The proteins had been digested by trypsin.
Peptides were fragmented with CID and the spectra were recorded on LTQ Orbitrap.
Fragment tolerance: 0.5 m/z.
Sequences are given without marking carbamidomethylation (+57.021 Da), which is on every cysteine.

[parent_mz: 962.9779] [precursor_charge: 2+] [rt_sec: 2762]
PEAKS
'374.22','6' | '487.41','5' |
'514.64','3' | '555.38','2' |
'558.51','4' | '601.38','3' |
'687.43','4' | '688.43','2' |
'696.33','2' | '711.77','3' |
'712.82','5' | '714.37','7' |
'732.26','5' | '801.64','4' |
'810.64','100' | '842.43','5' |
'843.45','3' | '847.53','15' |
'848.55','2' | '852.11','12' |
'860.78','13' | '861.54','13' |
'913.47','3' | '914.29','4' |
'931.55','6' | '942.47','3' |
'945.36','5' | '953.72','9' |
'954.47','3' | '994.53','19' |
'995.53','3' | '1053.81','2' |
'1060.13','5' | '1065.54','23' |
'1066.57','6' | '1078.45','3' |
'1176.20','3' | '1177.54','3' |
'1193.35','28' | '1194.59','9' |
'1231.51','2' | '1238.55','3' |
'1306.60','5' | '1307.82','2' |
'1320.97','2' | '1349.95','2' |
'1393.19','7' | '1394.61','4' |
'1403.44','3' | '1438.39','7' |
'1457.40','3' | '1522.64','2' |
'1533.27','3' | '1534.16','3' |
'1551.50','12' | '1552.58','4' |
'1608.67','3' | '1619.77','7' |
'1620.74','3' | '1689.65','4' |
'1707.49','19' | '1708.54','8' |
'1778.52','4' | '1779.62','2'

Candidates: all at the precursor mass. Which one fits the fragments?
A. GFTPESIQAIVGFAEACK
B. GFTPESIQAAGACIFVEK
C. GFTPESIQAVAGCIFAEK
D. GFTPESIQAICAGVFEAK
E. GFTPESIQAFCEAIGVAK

Pick E, GFTPESIQAFCEAIGVAK.

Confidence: almost certain
Ions assigned: y(4)+ (374.22), y(5)+ (487.41), y(6)+ (558.51), y(7)+ (687.43), y(8)+ (847.53), y(9)+ (994.53), y(10)+ (1065.54), y(11)+ (1193.35), y(12)+ (1306.60), y(14)+ (1522.64), y(15)+ (1619.77), y(15)++ (810.64), y(16)++ (860.78), b(7)+ (732.26), b(9)+ (931.55), b(10)+ (1078.45), b(11)+ (1238.55), b(14)+ (1551.50), b(15)+ (1608.67), b(16)+ (1707.49), y(16)-H2O++ (852.11), b(6)-H2O+ (601.38), b(7)-H2O+ (714.37), b(8)-H2O+ (842.43), b(9)-H2O+ (913.47), b(9)-NH3+ (914.29), b(16)-H2O+ (1689.65), precursor-H2O++ (953.72), y(7)+ M+1 (688.43), y(8)+ M+1 (848.55), y(9)+ M+1 (995.53), y(10)+ M+1 (1066.57), b(14)+ M+1 (1552.58), y(15)+ M+1 (1620.74), b(16)+ M+1 (1708.54)